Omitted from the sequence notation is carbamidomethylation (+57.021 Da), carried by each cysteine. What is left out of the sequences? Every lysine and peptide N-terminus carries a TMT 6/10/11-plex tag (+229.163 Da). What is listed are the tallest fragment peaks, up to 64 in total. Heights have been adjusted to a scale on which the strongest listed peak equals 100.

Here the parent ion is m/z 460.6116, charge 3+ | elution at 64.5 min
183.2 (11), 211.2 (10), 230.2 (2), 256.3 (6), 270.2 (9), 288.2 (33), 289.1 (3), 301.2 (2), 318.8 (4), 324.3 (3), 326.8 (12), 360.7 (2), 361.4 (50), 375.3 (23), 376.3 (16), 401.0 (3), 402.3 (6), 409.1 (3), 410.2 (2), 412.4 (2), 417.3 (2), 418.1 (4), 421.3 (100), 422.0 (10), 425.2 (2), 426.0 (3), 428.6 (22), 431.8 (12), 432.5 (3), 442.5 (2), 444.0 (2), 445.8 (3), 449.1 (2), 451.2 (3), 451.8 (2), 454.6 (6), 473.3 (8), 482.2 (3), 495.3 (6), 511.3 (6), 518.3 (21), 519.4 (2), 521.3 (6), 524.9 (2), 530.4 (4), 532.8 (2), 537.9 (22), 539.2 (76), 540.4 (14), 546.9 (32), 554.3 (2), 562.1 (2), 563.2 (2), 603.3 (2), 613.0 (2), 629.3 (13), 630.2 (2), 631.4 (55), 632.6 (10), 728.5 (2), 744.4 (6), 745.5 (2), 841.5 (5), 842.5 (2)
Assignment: ATHPIITELR
Confidence in the match: 99%
Runners-up: none close
Mods: only the fixed ones; Chemical formula: C59[13C]4H107N16[15N]O17; Calculated monoisotopic mass: 1378.8135 Da; Precursor mass error: -0.4 ppm; Matched intensity: 61%; Bond coverage: 8 of 9; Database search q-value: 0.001; From protein: Heat shock cognate protein 80 (PAPYR_10230, A0ABQ8UAM0); Residues: 615-624; Taxon: Paratrimastix pyriformis; Precursor neutral mass: 1378.813 Da; Specificity: one end was not made by the enzyme; Residues whose order the peaks leave open: L9-R10
Peak identities:
270.2  y2-H2O or b3 2+
288.2  y2
301.2  b1
375.3  b5 2+
402.3  b2
417.3  y3
421.3  y7 2+
431.8  b6 2+
511.3  a3
518.3  y4
519.4  y4 isotope
521.3  b3-H2O
537.9  b8-H2O 2+
539.2  b3
546.9  b8 2+
631.4  y5
744.4  y6
745.5  y6 isotope
841.5  y7
842.5  y7 isotope

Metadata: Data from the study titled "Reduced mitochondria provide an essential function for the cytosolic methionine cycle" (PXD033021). The sample was obtained from Paratrimastix pyriformis. The sample: material: cells; tmt channels: differential centrifugation subcellular fractions (LOPIT). enzyme=trypsin. Data were collected with CID fragmentation on Orbitrap Fusion. Fragment masses are of low resolution, good to about 0.5 m/z.